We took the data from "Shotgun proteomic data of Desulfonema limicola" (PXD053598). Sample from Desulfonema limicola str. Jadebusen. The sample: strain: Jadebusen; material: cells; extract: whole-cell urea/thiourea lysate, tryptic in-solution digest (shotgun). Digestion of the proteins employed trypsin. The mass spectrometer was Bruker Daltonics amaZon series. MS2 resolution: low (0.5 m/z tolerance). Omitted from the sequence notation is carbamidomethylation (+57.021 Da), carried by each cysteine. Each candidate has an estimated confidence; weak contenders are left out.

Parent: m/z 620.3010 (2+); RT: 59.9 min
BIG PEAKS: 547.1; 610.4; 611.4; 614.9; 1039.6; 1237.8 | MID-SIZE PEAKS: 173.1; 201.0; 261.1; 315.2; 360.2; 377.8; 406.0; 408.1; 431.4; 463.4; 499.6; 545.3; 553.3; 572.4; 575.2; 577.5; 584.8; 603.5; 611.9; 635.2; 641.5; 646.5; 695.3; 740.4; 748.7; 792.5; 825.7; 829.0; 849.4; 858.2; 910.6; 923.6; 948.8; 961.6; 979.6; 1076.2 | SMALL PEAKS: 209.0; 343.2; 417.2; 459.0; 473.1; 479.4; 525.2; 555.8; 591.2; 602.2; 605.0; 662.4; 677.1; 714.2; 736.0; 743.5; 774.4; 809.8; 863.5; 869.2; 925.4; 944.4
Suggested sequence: SIDDYTNAVNK [99%]
PTMs: none; Chemical formula: C52H82N14O21; Mass error: +7.7 ppm; Backbone bonds with an ion: 6 of 10; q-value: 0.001; Protein match: Probable periplasmic serine endoprotease DegP-like (degP, A0A975GFS4); Residues: 442-452; Measured neutral mass: 1238.587 Da
Assignments:
611.4,precursor-H2O++
1039.6,y9
646.5,y6
201.0,b2
261.1,y2
545.3,y5
360.2,y3
431.4,y4
695.3,b6
173.1,a2
792.5,y7-NH3 or b7-NH3
979.6,b9
343.2,y3-NH3
863.5,b8-NH3